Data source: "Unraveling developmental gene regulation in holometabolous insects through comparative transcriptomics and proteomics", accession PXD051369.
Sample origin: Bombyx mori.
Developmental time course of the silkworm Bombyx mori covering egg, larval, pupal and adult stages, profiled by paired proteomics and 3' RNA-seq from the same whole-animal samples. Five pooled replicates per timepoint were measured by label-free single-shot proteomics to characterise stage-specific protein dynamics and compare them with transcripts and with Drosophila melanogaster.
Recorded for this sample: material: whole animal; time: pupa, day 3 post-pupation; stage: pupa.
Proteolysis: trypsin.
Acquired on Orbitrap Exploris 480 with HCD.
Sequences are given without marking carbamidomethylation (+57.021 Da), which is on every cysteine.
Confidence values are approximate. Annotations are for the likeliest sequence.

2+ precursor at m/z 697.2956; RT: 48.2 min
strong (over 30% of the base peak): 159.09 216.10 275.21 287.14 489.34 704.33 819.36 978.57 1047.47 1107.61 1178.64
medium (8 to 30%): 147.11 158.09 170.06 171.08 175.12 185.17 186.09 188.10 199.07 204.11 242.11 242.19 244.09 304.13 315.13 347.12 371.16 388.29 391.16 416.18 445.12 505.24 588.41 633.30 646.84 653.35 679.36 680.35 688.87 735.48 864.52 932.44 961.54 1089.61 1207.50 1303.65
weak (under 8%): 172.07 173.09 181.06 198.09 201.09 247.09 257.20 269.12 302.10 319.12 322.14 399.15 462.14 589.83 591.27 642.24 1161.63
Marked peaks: immonium W (159.09), y9 (1047.47), y7 (819.36), y6 (704.33), y1 (175.12), y10 (1207.50), y8 (932.44), y4 (505.24), y1-NH3 (158.09), y5 (633.30), internal DAQ (315.13), b2 (347.12), a2 (319.12), b3 (462.14)
Shortlist:
1. WCDLDAQTNDR [99%]
Mods: only the fixed ones
Chemical formula: C56H84N18O22S
Calculated monoisotopic mass: 1392.5728 Da
Precursor mass error: +2.7 ppm
Species: Bombyx mori
Probable co-eluting peptide: TNAENEFVTIKK, 2+, precursor 697.37. Ions: y1 (147.11), b2 (216.10), y2 (275.21), b3 (287.14), y3 (388.29), b4 (416.18), y4 (489.34), y5 (588.41), y6 (735.48), y7 (864.52), y8 (978.57), y9 (1107.61), y10 (1178.64)